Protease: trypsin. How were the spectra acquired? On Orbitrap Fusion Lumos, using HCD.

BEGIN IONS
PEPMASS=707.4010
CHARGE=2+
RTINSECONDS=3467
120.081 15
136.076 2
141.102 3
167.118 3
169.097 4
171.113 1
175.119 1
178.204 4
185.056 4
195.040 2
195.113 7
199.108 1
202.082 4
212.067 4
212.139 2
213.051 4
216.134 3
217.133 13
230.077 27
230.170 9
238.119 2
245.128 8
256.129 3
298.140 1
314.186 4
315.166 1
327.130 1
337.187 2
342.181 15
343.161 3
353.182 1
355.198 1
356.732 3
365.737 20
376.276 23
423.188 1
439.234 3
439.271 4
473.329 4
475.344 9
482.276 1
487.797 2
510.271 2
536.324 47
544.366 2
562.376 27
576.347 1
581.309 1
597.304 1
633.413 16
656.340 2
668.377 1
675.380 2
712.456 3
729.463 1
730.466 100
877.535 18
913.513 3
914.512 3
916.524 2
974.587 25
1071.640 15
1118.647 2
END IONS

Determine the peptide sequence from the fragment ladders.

Precursor (2+) at m/z 707.4010: neutral mass 1412.787 Da.

Starting from water plus a proton (19.018), the y series reads from the C-terminus:
y1 376.276: +357.258 = K(+229.16)
y2 475.344: +99.068 = V
y3 562.376: +87.032 = S
y4 633.413: +71.037 = A
y5 730.466: +97.053 = P
y6 877.535: +147.069 = F
y7 974.587: +97.052 = P
y8 1071.640: +97.053 = P
What remains between the final y ion and the whole peptide (MH+)? 342.15 = an unread stretch

The b ladder begins at 1.007 (a proton) and is read from the N-terminus:
b2 230.077: +229.070 = a gap that may be D + N (this step gives no order)
b3 343.161: +113.084 = L/I

The steps fix [229.070]LPPFPASVK[+229.1629], where a mass stands for residues that they leave open. L = Leu or Ile.

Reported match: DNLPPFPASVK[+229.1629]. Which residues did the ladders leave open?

- DN: calculated 229.070, observed 229.070
The whole peptide comes to 1412.787 Da, against 1412.787 measured.

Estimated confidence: 99%
Peak labels: 376.28 y1; 475.34 y2; 562.38 y3; 633.41 y4; 730.47 y5; 365.74 y5 2+; 877.54 y6; 439.27 y6 2+; 974.59 y7; 487.80 y7 2+; 1071.64 y8; 536.32 y8 2+; 230.08 b2; 343.16 b3; 544.37 y3-H2O; 712.46 y5-H2O; 356.73 y5-H2O 2+; 212.07 b2-H2O; 213.05 b2-NH3; 423.19 b4-NH3; 202.08 a2; 315.17 a3; 141.10 PA-CO internal; 167.12 PP-CO internal; 169.10 PA internal; 195.11 PP internal; 217.13 PF-CO internal; 238.12 PAS-H2O internal; 245.13 PF internal; 256.13 PAS internal; 342.18 PPF internal; 355.20 PASV internal; 439.23 PPFP internal; 510.27 PPFPA internal; 597.30 PPFPAS internal; 120.08 immonium F; 230.17 tag ion